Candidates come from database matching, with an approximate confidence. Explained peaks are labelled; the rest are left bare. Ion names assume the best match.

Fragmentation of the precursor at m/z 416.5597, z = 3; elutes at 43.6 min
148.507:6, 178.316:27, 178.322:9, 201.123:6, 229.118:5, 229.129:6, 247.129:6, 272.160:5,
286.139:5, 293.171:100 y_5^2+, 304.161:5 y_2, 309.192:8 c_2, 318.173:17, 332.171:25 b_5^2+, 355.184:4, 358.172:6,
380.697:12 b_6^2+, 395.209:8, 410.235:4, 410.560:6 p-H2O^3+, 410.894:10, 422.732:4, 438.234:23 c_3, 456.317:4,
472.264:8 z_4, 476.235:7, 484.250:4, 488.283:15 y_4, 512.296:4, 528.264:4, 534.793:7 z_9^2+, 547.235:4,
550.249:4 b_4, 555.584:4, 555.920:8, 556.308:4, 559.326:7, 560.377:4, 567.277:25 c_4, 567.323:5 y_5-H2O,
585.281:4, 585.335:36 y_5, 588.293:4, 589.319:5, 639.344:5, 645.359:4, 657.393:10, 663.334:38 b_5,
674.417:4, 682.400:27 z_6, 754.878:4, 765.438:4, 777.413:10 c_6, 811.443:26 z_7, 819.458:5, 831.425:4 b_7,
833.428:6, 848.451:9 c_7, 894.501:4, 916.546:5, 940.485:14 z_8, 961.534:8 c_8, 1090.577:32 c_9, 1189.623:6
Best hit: YKEELPALER, firm
Error: +1.2 ppm | Bond coverage: 9 of 9 | Precursor neutral mass: 1246.657 Da | Residues whose order the peaks leave open: none

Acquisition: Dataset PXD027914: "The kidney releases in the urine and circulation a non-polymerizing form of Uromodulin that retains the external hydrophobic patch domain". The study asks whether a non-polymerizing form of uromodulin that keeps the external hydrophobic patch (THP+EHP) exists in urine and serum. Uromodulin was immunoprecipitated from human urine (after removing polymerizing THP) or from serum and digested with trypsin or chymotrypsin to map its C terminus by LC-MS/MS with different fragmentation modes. Sample conditions: organism: Homo sapiens; method: Orbitrap Fusion Lumos, trypsin digest, EThcD. Protein cleavage by trypsin. How were the ions fragmented? By EThcD.